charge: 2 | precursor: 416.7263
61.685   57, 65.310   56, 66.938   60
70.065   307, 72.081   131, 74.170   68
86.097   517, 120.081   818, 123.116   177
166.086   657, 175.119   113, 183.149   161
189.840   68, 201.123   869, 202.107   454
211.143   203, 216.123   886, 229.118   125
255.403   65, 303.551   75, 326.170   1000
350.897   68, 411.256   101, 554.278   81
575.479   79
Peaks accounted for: [(166.086, "y1+ +F"), (229.118, "b2+ +DL"), (326.170, "b3+ +P"), (554.278, "b5+ +LD"), (201.123, "a2+"), (183.149, "int(LP-CO)"), (211.143, "int(LP)"), (70.065, "P immonium"), (86.097, "L/I immonium"), (120.081, "F immonium")]
Top candidate: DLPLDLF
Reliability: high
Formula: C40H61N7O12; Calculated monoisotopic mass: 831.4378 Da; Error: +0.3 ppm; Explained intensity: 66%; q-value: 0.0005; Residues whose order the peaks leave open: D1-L2, L4-D5

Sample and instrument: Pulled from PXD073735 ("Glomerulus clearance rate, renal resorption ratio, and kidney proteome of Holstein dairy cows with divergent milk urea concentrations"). The sample comes from Bos taurus. Conditions of this sample: strain: German Holstein; material: kidney cortex and medulla; medium: total mixed ration, 15% crude protein. Cleavage enzyme: trypsin. MS/MS acquired on Q Exactive HF.